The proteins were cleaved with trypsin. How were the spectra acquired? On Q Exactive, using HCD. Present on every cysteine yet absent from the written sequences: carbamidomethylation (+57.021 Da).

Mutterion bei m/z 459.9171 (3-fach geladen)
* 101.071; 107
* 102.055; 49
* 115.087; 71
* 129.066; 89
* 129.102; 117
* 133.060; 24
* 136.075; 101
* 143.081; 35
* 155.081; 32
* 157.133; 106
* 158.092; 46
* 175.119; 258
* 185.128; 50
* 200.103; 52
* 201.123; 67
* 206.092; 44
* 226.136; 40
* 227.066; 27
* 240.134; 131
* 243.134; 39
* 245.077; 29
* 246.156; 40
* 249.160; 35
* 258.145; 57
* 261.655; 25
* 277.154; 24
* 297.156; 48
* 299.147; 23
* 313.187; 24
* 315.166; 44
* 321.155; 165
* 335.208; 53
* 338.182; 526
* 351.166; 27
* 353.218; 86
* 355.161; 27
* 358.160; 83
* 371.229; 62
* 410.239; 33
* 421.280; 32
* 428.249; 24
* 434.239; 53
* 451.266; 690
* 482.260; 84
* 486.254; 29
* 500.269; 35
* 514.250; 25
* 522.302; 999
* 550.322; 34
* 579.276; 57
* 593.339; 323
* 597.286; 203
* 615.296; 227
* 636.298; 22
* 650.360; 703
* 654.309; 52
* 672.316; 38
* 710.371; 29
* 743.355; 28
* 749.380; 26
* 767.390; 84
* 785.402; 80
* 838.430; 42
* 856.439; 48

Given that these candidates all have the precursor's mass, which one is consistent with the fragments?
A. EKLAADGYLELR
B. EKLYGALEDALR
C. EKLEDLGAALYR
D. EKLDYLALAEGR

Candidate C.

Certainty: secure, 99%
Peak annotations: 175.119 y1, 338.182 y2, 451.266 y3, 226.136 y3²⁺, 522.302 y4, 261.655 y4²⁺, 593.339 y5, 650.360 y6, 258.145 b2, 371.229 b3, 500.269 b4, 615.296 b5, 785.402 b7, 856.439 b8, 158.092 y1-NH3, 321.155 y2-NH3, 434.239 y3-NH3, 240.134 b2-H2O, 353.218 b3-H2O, 482.260 b4-H2O, 597.286 b5-H2O, 299.147 b5-H2O²⁺, 710.371 b6-H2O, 767.390 b7-H2O, 838.430 b8-H2O, 102.055 a1, 101.071 int. GA-CO, 115.087 int. AA-CO, 129.066 int. GA, 143.081 int. AA, 157.133 int. AL-CO, 185.128 int. AL, 200.103 int. GAA, 227.066 int. ED-H2O, 243.134 int. LE, 245.077 int. ED, 249.160 int. LY-CO, 277.154 int. LY, 313.187 int. LGAA, 358.160 int. LED, 486.254 int. KLED, 136.075 imm(Y)